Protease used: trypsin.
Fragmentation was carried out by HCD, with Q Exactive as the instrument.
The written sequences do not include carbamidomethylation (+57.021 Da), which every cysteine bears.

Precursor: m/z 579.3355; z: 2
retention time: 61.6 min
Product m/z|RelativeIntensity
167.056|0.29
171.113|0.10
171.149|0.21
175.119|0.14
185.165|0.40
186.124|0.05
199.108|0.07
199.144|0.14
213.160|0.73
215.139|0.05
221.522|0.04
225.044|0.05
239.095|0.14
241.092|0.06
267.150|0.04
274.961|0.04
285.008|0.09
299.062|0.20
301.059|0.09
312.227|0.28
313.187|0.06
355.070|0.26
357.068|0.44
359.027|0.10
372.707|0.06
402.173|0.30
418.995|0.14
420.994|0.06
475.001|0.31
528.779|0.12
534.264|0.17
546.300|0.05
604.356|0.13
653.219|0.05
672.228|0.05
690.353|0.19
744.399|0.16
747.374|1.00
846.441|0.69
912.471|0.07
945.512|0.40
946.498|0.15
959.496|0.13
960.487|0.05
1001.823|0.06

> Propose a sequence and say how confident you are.
LVVVGGVSANSR
Confidence: almost certain

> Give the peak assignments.
747.374 = y8 | 213.160 = b2 | 846.441 = y9 | 945.512 = y10 | 185.165 = a2 | 312.227 = b3 | 171.149 = VV-CO internal | 690.353 = y7 | 534.264 = y5 | 199.144 = VV internal | 175.119 = y1 | 313.187 = VVGG internal

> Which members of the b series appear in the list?
b2 and b3.

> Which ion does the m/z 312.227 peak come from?
The peak at m/z 312.227 is assigned to b3, which represents the first 3 residues (LVV), charge 1+.

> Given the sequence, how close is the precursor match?
Referenced to the computed m/z of 579.3355, the error is 0.0 ppm.